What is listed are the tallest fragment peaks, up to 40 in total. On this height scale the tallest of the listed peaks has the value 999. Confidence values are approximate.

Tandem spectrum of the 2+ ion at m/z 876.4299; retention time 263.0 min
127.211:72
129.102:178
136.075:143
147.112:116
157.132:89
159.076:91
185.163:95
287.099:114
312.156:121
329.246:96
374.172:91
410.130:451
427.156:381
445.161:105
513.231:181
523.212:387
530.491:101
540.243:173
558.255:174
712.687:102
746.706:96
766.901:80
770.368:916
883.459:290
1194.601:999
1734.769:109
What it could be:
  GTGNDIPVDIPFESYK [probable, 90%]
PTMs: none | Elemental formula: C79H118N18O27 | Backbone bonds with an ion: 6 of 15 | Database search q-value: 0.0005 | Precursor neutral mass: 1750.845 Da | Order taken from the database: G1-T2, G3-D5, P7-D9, P11-Y15
Labelled peaks: 147.11 [y1], 770.37 [y6], 883.46 [y7], 1194.60 [y10], 159.08 [b2], 445.16 [b5], 558.26 [b6], 129.10 [y1-H2O], 427.16 [b5-H2O], 540.24 [b6-H2O], 287.10 [GND internal], 312.16 [PVD internal], 374.17 [PFE internal], 136.08 [imm Y]

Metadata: This sample is of Trichoplax sp. H2 origin. Recorded for this sample: material: whole animals. The peptides result from digestion with trypsin. For these measurements the instrument was Q Exactive and fragmentation was done by HCD.